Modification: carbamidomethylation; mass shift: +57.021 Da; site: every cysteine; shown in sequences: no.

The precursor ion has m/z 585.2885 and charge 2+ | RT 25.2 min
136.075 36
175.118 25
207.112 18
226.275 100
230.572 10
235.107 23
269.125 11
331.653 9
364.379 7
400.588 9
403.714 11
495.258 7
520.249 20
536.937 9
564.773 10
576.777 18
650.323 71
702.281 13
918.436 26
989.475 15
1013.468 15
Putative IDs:
1. YAERPGGYTR, probability 0.90
Monoisotopic mass: 1168.5625 Da
Precursor error: -0.1 ppm
Intensity explained: 57%
Backbone bonds with an ion: 4 of 9
Protein match: Large ribosomal subunit protein bL17c (CHLRE_02g108850v5, A8I3M4)
Position in protein: 143-152
Protein's organism: Chlamydomonas reinhardtii
Neutral mass: 1168.562 Da
Assignments: 175.12 -> y1, 650.32 -> y6, 403.71 -> y7 2+, 235.11 -> b2, 520.25 -> b4, 918.44 -> y8-NH3, 989.48 -> y9-NH3, 207.11 -> a2, 576.78 -> parent-NH3 2+, 136.08 -> immonium Y

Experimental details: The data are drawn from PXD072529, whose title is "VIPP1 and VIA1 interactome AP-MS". The study covers Synechocystis sp. PCC 6803 and Chlamydomonas reinhardtii. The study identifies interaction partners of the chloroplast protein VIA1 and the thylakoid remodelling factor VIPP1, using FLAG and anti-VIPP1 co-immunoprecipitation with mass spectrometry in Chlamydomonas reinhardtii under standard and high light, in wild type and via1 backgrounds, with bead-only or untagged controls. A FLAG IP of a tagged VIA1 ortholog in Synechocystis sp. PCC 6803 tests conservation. Conditions of this sample: extract: co-immunoprecipitation eluate, in-gel trypsin digest. Digestion: trypsin. MS2 fragmentation method: HCD.